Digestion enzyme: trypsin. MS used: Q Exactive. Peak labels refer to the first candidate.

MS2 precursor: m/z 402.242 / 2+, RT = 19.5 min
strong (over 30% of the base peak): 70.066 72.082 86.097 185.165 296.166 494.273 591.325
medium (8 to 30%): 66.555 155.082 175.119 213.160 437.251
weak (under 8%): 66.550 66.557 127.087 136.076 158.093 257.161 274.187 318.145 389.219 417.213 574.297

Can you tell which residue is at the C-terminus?
Arginine, R.

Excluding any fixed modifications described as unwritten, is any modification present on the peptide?
The answer is no.

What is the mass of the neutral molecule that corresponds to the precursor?
Using (m/z − 1.00728) × 2, the mass is 802.469 Da.

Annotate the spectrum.
mz,ion
175.119,y1 +R
274.187,y2 +V
437.251,y3 +Y
494.273,y4 +G
591.325,y5 +P
296.166,y5 2+
213.160,b2 +VL
158.093,y1-NH3
257.161,y2-NH3
574.297,y5-NH3
185.165,a2
127.087,int. PG-CO
155.082,int. PG
318.145,int. PGY
417.213,int. PGYV
70.066,immonium P
72.082,immonium V
86.097,immonium L/I
136.076,immonium Y

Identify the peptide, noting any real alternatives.
VLPGYVR
Chance of being right: 0.99